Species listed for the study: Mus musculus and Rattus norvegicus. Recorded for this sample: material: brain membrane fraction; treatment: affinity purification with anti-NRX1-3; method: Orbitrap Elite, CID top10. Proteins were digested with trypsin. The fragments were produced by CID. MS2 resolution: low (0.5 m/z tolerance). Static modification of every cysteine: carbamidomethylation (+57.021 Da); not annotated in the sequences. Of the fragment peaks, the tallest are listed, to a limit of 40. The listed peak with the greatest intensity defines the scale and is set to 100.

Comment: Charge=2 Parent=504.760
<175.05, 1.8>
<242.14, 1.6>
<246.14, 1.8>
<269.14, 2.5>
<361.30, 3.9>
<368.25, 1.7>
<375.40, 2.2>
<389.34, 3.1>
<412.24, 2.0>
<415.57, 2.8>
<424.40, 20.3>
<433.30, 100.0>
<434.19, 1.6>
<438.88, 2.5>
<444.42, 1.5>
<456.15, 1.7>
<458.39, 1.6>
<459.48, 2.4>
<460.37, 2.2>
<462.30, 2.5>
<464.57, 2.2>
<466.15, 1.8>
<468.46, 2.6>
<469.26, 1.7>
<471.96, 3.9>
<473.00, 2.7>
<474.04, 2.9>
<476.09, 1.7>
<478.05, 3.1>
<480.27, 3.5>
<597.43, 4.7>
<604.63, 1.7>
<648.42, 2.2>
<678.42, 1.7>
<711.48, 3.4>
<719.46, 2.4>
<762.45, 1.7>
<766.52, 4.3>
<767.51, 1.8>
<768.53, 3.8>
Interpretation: [Formyl]-DPGNVHTLK
ID confidence: 0.85
Modifications: formylation on the N-terminus | Chemical formula: C43H69N13O15 | Calculated monoisotopic mass: 1007.5036 Da | Share of listed intensity explained: 67% | Bonds covered: 5 of 8 | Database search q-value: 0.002 | Neutral mass: 1007.505 Da | Residues the ladder does not order: V5-H6, T7-K9
Ions assigned:
| m/z | ion |
|---|---|
| 361.30 | y3 |
| 412.24 | b4 |
| 424.40 | y8-H2O²⁺ |
| 433.30 | y8²⁺ |
| 480.27 | y4-H2O |
| 597.43 | y5 |
| 648.42 | b6 |
| 711.48 | y6 |
| 768.53 | y7 |